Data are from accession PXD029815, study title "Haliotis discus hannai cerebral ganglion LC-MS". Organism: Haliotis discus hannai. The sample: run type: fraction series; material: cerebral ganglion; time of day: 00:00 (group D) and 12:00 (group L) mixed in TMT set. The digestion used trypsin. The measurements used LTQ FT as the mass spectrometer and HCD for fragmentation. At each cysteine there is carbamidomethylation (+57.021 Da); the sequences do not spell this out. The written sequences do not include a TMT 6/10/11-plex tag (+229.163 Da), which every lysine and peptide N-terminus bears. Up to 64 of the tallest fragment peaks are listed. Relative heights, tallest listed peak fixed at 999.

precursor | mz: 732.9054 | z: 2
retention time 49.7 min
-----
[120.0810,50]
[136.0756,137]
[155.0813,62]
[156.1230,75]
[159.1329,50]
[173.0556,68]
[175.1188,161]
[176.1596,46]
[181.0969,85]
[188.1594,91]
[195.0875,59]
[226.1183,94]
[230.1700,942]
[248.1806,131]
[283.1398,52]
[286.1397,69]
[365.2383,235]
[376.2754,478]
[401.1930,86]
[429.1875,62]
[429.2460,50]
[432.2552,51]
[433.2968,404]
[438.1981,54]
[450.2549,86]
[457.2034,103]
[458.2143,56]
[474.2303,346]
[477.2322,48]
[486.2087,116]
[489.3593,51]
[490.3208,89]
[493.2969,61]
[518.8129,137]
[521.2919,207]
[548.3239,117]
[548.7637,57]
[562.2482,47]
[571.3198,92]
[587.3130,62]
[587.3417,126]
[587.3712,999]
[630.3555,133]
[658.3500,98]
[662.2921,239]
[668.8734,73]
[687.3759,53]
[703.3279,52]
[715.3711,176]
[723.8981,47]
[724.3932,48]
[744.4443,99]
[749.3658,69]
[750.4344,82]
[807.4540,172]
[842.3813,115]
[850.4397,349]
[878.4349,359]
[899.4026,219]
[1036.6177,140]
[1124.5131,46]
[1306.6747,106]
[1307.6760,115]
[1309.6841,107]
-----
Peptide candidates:
#1 AGYHGYPNK	99%
Monoisotopic mass: 1463.7927 Da
Precursor error: +2.4 ppm
Explained intensity: 48%
Protein: Hemocyanin type 1 (A0A7R6RYX0)
Residues: 2966-2974
Observed mass: 1463.796 Da
Termini: one end was not made by the enzyme
Residues the ladder does not order: A1-Y3
Marked peaks: imm. Y = 136.0756, whole tag = 230.1700, y(1) = 376.2754, y(2) = 490.3208, a(3) = 493.2969, b(3) = 521.2919, y(3) = 587.3712, a(4) = 630.3555, b(4) = 658.3500, a(5) = 687.3759, b(5) = 715.3711, p-H2O++ = 723.8981, p-NH3++ = 724.3932, y(4) = 750.4344, y(5) = 807.4540, a(6) = 850.4397, b(6) = 878.4349